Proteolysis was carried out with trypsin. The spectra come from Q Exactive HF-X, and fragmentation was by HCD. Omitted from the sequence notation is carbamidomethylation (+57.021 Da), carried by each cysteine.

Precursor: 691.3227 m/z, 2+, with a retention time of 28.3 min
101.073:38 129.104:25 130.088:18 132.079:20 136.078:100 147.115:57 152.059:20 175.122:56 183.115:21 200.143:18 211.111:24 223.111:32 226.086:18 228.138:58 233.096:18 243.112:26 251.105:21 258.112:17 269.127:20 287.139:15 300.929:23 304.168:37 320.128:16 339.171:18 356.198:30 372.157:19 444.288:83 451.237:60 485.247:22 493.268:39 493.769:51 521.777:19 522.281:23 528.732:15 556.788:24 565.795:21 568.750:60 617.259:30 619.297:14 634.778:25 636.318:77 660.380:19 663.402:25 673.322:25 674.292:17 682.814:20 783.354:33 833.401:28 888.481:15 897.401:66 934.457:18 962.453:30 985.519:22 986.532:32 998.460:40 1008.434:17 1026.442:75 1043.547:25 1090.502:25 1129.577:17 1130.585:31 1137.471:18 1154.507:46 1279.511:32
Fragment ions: 175.122 is y1+ +R | 304.168 is y2+ +E | 451.237 is y3+ +F | 636.318 is y5+ +GQ | 783.354 is y6+ +M[+15.9949] | 897.401 is y7+ +N | 1026.442 is y8+ +E | 1154.507 is y9+ +Q | 634.778 is y10++ +N | 228.138 is b2+ +IN | 356.198 is b3+ +Q | 485.247 is b4+ +E | 287.139 is y2-NH3+ | 619.297 is y5-NH3+ | 833.401 is y7-CH4SO+ | 962.453 is y8-CH4SO+ | 1008.434 is y8-H2O+ | 1090.502 is y9-CH4SO+ | 1137.471 is y9-NH3+ | 568.750 is y9-H2O++ | 211.111 is b2-NH3+ | 339.171 is b3-NH3+ | 200.143 is a2+ | 682.814 is precursor-NH3++ | 372.157 is int. NQE | 101.073 is imm. Q
Candidate sequences:
#1 INQENM[+15.9949]GQFER | almost certain, 99%
Calculated monoisotopic mass: 1380.6092 Da
Error: +15.6 ppm
Cleavages seen: 9 of 10
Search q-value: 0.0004
Source protein: Fe-S cluster assembly protein SufB (sufB, A0AAW8RE25)
Observed mass: 1380.631 Da